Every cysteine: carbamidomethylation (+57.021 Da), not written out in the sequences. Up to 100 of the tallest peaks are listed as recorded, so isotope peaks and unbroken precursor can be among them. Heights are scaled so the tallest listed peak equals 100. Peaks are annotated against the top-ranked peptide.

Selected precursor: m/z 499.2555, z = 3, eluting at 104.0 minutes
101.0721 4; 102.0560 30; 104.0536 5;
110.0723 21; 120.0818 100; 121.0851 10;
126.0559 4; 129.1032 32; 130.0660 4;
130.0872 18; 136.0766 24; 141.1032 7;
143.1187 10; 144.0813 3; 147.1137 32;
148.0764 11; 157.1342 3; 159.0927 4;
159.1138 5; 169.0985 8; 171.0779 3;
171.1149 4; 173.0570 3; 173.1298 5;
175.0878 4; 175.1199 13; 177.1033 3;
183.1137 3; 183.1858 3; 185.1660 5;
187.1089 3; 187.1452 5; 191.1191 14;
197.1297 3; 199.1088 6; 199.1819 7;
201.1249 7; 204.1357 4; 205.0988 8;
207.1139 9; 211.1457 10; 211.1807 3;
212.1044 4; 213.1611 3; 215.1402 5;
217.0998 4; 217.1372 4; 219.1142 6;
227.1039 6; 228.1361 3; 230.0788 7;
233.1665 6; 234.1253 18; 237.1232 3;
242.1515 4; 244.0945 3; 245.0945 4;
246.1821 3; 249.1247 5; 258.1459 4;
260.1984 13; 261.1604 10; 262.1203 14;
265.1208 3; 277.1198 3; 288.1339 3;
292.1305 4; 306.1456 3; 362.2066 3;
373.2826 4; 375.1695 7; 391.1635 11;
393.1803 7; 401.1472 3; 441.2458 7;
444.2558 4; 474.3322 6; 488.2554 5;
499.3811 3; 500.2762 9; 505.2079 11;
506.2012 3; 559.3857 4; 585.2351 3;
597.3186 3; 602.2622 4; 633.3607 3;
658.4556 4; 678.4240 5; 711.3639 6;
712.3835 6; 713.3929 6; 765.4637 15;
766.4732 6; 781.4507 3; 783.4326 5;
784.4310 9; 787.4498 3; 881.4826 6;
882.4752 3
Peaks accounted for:
102.06 imm. E
120.08 imm. F
121.09 imm. F M+1
129.10 y1-H2O+
130.09 y1-NH3+
147.11 y1+
187.15 y3++
234.13 a2+
245.09 b2-NH3+
260.20 y2+
262.12 b2+
288.13 int(GFT-H2O)
292.13 int(SGF)
306.15 int(GFT)
373.28 y3+
391.16 b3+
393.18 int(SGFT)
474.33 y4+
505.21 b4+
585.24 b5-NH3+
602.26 b5+
678.42 y6+
Call: NFENPESGFTILK
Probability: 99%
Precursor error: +6.2 ppm; Explained intensity: 43%; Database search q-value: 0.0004; Protein match: Mitochondrial thiamine pyrophosphate carrier 1 (YHM1, A0A1D8PPR4); Protein positions: 246-258; Order taken from the database: N1-F2, E6-S7, G8-F9

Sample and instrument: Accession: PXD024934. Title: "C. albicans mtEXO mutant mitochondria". The sample was sourced from Candida albicans. Sample conditions: material: isolated mitochondria; extract: FASP trypsin digest. Enzyme used for proteolysis: trypsin. Fragment spectra were generated by HCD and measured on LTQ Orbitrap Elite.